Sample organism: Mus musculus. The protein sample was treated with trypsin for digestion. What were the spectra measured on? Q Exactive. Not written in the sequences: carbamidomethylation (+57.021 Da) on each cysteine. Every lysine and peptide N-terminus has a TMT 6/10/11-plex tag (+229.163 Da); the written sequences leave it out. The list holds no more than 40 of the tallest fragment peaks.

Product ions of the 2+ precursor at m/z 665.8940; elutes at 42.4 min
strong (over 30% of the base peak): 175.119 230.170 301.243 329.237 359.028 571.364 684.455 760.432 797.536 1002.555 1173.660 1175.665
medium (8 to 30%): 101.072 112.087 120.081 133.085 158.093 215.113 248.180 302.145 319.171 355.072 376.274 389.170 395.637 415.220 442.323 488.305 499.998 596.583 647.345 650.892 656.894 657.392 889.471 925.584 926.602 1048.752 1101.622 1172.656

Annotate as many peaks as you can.
175.119: y1, 319.171: y3, 647.345: y6, 760.432: y7, 889.471: y8, 1002.555: y9, 329.237: b1, 442.323: b2, 571.364: b3, 684.455: b4, 797.536: b5, 925.584: b6, 158.093: y1-NH3, 215.113: y2-NH3, 302.145: y3-NH3, 389.170: y4-NH3, 301.243: a1, 656.894: precursor-H2O^2, 657.392: precursor-NH3^2, 101.072: imm Q, 112.087: imm R-NH3, 230.170: tag ion

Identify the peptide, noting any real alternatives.
VLELIQSSGR, probability 0.99

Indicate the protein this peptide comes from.
UMP-CMP kinase 2, mitochondrial (Cmpk2, Q3U5Q7), residues 438 to 447.

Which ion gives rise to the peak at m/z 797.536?
The annotation at m/z 797.536 is b5, which stands for the first 5 residues (VLELI), charge 1+.

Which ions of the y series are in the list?
y1, y3, y6, y7, y8 and y9.

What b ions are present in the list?
b1, b2, b3, b4, b5 and b6.